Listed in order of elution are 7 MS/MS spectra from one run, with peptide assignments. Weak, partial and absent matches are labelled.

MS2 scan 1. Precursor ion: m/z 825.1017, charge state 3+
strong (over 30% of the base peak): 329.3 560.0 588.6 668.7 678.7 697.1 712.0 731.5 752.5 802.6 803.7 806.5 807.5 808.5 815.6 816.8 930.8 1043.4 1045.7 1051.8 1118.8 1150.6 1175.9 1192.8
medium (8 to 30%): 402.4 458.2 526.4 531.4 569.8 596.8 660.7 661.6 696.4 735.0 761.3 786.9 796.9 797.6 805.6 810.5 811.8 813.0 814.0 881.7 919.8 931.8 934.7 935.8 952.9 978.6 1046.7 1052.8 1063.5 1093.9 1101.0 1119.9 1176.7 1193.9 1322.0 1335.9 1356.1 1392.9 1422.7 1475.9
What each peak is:
y6 806.5
y9 1118.8
y9(2+) 560.0
y10 1175.9
y10(2+) 588.6
y11 1335.9
y11(2+) 668.7
y12 1422.7
y12(2+) 712.0
y14(2+) 796.9
b7 881.7
b8 952.9
b9 1051.8
b12 1356.1
b12(2+) 678.7
b17(2+) 978.6
b18(2+) 1043.4
b19(2+) 1093.9
b4 or b9(2+) 526.4
y7 or b8-H2O 934.7
b9 M+1 1052.8
y9 M+1 1119.9
Peptide matches:
#1 (+57.02)-KLVKEIIAVSC(+57.02)GPSQC(+57.02)QETIR: 0.40
#2 KLVK(+57.02)EIIAVSC(+57.02)GPSQC(+57.02)QETIR: 0.10
#3 K(+57.02)LVKEIIAVSC(+57.02)GPSQC(+57.02)QETIR: 0.10
#4 KLVKE(+57.02)IIAVSC(+57.02)GPSQC(+57.02)QETIR: 0.10
Positional isomers that this scan does not fully resolve.
Neutral mass: 2472.283 Da

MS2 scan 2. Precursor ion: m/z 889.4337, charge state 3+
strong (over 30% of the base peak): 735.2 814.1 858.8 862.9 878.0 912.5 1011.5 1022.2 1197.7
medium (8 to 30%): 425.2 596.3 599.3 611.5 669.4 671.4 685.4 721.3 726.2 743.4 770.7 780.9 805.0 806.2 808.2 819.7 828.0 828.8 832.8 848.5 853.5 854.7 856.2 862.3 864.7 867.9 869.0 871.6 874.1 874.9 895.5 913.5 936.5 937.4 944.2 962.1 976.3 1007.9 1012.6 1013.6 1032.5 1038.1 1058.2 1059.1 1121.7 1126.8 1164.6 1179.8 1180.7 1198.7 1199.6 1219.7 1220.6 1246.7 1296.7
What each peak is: none made
Peptide matches: unknown
Neutral mass: 2665.279 Da

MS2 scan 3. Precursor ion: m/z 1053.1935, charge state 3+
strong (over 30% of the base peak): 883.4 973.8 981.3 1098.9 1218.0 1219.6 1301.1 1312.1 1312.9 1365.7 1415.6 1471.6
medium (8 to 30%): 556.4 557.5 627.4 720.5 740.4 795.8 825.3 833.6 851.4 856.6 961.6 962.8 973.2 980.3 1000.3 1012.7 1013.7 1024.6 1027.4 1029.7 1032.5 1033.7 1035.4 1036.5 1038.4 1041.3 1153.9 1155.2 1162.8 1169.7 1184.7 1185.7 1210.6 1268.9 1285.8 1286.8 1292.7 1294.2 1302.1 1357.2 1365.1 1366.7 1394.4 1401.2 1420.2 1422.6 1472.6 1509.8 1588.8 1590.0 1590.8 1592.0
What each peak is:
y5 556.4
y6 627.4
y8 856.6
y10 1012.7
y12 1184.7
y13 1285.8
y16 1588.8
y17(2+) 851.4
y19(2+) 973.8
y21(2+) 1098.9
y23(2+) 1219.6
y24(2+) 1301.1
y25(2+) 1365.7
y26(2+) 1415.6
y27(2+) 1471.6
b6 720.5
b7 833.6
y10 M+1 1013.7
y12 M+1 1185.7
y13 M+1 1286.8
y16 M+1 1590.0
Peptide matches:
#1 SKIVEYLQ(+0.98)SYDEITAMTGDGVNDAPALKK: 0.45
#2 SKIVEYLQSYDEITAMTGDGVN(+0.98)DAPALKK: 0.10
Positional isomers that this scan does not fully resolve.
Neutral mass: 3156.559 Da

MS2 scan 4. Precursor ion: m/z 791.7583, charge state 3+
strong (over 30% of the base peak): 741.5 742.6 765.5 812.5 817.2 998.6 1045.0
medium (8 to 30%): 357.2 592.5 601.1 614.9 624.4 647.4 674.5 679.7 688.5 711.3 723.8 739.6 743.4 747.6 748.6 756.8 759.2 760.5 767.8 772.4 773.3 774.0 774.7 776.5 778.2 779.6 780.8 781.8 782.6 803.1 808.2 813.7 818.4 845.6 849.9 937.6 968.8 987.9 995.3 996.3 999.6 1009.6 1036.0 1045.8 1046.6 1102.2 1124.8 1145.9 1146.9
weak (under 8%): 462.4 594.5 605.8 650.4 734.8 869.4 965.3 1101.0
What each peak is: none made
Peptide matches: unknown
Neutral mass: 2372.253 Da

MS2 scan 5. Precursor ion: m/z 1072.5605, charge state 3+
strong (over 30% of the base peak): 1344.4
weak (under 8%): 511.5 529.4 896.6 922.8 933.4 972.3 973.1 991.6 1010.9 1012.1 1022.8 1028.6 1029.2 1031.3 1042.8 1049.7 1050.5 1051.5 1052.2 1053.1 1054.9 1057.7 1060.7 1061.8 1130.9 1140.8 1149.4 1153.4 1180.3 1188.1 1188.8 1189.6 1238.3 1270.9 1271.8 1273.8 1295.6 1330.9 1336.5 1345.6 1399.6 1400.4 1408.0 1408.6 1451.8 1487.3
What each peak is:
y17(2+) 922.8
y19(2+) 1029.2
y22(2+) 1188.8
y23(2+) 1238.3
y25(2+) 1344.4
y25(3+) 896.6
y26(2+) 1408.6
y27(2+) 1451.8
Peptide matches:
#1 ELASQPDVDGFLVGGASLK(+58.01)PEFVDIINAKQ: 0.30
#2 ELASQPDVDGFLVGGASLKPEFVDIINAK(+58.01)Q: 0.05
Positional isomers that this scan does not fully resolve.
Neutral mass: 3214.660 Da

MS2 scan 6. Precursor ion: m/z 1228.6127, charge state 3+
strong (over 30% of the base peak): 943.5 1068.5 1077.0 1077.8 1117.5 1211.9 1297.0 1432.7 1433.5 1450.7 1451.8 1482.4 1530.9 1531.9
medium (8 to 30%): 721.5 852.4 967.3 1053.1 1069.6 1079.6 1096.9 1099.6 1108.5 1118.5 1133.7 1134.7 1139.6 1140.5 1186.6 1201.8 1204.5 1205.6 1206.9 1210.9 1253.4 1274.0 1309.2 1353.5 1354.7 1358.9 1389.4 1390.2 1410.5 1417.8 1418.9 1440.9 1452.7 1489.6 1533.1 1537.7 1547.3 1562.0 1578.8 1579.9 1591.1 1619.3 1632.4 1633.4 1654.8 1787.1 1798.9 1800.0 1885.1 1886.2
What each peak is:
y7 852.4
y9 1068.5
y10 1139.6
y13 1450.7
y14 1578.8
y16 1798.9
y20(2+) 1077.0
y21(2+) 1133.7
y22(2+) 1211.9
y24(2+) 1297.0
y26(2+) 1389.4
y27(2+) 1432.7
y31(2+) 1619.3
b15 1531.9
b18 1787.1
b19(2+) 943.5
b22(2+) 1117.5
b12-H2O 1186.6
y28(2+) or b29(2+) 1482.4
y9 M+1 1069.6
y10 M+1 1140.5
y13 M+1 1451.8
y14 M+1 1579.9
y16 M+1 1800.0
Peptide matches:
#1 FTQAGSEVSALLGR(+0.98)IPSAVGYQPTLATDMGTMQER: 0.80
Neutral mass: 3682.816 Da

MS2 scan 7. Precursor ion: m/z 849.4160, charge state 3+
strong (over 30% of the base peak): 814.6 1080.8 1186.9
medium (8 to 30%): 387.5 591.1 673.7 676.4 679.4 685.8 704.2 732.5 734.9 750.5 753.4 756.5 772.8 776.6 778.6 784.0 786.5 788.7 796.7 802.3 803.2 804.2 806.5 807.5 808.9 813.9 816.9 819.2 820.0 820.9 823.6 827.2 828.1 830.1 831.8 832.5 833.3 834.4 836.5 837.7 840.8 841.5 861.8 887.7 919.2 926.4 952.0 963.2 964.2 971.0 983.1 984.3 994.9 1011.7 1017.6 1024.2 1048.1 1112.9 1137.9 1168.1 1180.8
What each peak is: none made
Peptide matches: unknown
Neutral mass: 2545.226 Da

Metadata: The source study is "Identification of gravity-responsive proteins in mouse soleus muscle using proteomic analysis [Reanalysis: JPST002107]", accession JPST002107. The sample was obtained from Mus musculus. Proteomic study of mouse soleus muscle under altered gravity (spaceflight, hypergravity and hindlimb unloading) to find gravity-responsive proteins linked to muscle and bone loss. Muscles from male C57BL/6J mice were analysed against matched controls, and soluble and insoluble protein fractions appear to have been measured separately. Proteins were digested with trypsin. Acquisition: CID on LTQ Orbitrap Elite. Low-resolution MS/MS; allow 0.5 m/z on fragment masses.